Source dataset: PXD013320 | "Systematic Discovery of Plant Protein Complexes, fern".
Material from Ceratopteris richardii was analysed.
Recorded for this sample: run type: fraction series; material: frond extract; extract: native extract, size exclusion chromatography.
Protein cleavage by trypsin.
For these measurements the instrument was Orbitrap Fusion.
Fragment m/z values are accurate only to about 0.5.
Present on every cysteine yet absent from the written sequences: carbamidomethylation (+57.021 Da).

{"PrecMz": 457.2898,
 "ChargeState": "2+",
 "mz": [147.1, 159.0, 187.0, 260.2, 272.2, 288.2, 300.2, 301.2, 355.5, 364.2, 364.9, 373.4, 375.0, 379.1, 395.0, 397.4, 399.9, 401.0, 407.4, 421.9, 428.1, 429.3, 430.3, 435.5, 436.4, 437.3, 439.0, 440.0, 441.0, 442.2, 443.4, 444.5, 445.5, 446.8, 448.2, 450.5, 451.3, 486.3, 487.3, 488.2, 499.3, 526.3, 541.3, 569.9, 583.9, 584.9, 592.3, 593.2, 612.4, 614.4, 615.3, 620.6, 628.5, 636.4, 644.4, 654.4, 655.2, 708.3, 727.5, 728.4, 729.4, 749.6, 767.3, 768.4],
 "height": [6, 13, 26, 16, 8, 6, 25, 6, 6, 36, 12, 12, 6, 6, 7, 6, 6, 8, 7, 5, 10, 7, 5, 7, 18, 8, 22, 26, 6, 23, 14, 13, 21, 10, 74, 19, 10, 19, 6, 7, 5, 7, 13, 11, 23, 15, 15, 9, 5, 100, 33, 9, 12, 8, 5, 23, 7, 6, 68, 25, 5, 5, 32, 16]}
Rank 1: DAIQIIIK (confidence 0.99)
Precursor mass error: +0.7 ppm; Bond coverage: 7 of 7; Precursor neutral mass: 912.565 Da
Peaks accounted for: y1 147.1, y2 260.2, y3 373.4, y4 486.3, y5 614.4, y6 727.5, y6²⁺ 364.2, y7²⁺ 399.9, b2 187.0, b3 300.2, b4 428.1, b5 541.3, b6 654.4, b7 767.3, b6-H2O 636.4, b7-H2O 749.6, a2 159.0, a3 272.2, parent-H2O²⁺ 448.2, y4 M+1 487.3, y5 M+1 615.3, b6 M+1 655.2, y6 M+1 728.4, b7 M+1 768.4